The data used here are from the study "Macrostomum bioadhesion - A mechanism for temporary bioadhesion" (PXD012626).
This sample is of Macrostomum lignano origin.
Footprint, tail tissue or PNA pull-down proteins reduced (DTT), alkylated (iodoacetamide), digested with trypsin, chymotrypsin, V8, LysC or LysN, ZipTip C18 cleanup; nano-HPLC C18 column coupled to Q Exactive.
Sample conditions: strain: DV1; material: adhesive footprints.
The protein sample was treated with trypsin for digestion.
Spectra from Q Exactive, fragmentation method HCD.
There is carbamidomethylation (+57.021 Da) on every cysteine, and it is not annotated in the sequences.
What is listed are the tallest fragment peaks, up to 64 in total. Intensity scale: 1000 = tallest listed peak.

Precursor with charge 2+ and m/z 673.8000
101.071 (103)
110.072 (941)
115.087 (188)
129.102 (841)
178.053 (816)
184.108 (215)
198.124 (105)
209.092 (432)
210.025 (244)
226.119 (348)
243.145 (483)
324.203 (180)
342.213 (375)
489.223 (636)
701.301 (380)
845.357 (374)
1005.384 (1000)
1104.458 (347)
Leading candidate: NKVCGSPN(deam)GCPR (90%)
Mods: deamidation on N8; Molecular formula: C52H87N19O19S2; Precursor mass error: -0.9 ppm; Matched intensity: 51%; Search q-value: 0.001
Fragment assignments:
m/z 489.223: y4
m/z 701.301: y6
m/z 845.357: y8
m/z 1005.384: y9
m/z 1104.458: y10
m/z 243.145: b2
m/z 342.213: b3
m/z 226.119: b2-NH3
m/z 324.203: b3-H2O